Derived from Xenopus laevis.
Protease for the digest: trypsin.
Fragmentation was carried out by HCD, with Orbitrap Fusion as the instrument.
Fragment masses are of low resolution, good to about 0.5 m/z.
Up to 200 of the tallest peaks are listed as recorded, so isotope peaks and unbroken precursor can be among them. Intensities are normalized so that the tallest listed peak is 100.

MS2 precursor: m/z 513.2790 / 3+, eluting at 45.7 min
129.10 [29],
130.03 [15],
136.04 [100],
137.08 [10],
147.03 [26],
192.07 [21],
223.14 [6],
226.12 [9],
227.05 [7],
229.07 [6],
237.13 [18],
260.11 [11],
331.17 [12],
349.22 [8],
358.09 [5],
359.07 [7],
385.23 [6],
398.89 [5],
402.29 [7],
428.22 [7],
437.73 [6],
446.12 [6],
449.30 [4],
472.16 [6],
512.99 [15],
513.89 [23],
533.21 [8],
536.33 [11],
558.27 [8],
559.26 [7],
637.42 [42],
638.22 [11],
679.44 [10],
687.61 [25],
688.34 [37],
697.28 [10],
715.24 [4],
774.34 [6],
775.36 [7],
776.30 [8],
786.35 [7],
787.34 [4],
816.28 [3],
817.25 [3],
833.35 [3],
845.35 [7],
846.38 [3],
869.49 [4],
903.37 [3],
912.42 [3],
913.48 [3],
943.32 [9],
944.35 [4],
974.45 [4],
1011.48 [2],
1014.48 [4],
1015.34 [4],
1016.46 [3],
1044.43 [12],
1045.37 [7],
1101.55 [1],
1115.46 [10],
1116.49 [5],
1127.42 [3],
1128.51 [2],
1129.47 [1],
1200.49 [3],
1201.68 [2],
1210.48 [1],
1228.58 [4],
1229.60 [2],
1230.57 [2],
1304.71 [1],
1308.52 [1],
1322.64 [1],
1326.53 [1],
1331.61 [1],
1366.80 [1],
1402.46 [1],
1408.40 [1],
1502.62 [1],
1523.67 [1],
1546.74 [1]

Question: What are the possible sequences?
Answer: YTTRLQSEIDALK (confidence 99%)

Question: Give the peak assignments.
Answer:
129.10 y1-H2O
136.04 Y immonium
147.03 y1
237.13 a2
260.11 y2
331.17 y3
428.22 y4-H2O
446.12 y4
637.42 y11 2+
687.61 b12-H2O 2+ or y12 2+
688.34 y6
775.36 y7
833.35 b7-NH3
903.37 y8

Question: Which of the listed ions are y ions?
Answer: y1, y2, y3, y4, y6, y7, y8 and y11.

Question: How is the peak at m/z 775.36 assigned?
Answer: mz=775.36; ion=y7; description=the last 7 residues (SEIDALK), charge 1+